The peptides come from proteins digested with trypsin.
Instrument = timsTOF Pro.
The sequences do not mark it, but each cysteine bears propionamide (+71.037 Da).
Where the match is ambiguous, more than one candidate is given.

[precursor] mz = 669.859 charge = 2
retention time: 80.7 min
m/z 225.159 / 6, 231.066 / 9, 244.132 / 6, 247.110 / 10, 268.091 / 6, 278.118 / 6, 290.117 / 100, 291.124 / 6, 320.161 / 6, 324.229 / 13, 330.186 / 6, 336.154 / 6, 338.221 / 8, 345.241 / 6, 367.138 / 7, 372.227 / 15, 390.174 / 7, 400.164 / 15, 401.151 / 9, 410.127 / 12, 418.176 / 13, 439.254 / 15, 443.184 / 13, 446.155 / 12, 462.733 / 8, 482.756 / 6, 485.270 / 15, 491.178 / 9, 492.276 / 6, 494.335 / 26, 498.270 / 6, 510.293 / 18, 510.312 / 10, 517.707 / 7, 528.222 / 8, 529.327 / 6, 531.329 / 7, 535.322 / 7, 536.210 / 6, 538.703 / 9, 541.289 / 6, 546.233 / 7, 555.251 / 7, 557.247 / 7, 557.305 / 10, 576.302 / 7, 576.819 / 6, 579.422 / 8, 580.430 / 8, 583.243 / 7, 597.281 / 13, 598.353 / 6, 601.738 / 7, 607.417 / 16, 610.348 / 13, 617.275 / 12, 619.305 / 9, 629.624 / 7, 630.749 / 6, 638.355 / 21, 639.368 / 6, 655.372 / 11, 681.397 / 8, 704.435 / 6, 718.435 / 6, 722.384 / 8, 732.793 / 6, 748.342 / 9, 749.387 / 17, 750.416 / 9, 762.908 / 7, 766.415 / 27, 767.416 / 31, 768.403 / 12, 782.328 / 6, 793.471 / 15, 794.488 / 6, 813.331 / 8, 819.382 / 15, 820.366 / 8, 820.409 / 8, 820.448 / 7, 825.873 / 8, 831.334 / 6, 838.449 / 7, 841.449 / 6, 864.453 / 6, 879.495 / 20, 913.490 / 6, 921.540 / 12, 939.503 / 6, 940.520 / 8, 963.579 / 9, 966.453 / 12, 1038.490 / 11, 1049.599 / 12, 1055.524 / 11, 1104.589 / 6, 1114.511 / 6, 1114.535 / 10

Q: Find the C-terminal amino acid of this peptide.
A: C, that is, cysteine.

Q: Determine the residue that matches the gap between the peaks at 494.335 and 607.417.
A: gap=113.082; residue=leucine or isoleucine (L/I); residue mass=113.084

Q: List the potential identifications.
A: AVLPLLDAQQPC
Confidence: 0.99

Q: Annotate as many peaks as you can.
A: 290.117 (y2), 324.229 (internal LPL), 400.164 (y3-H2O), 401.151 (y3-NH3), 418.176 (y3), 439.254 (internal PLLD), 494.335 (b5), 510.293 (internal PLLDA), 528.222 (y4-H2O), 546.233 (y4), 579.422 (a6), 607.417 (b6), 617.275 (y5), 638.355 (internal PLLDAQ), 704.435 (b7-H2O), 921.540 (b9), 1038.490 (y9-NH3), 1049.599 (b10), 1055.524 (y9)

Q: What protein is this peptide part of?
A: Twinfilin-2 (TWF2, Q6IBS0), residues 56 to 67.

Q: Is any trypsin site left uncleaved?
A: Count: 0.

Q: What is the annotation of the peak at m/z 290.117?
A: You are looking at y2 at m/z 290.117, which corresponds to the last 2 residues (PC), charge 1+.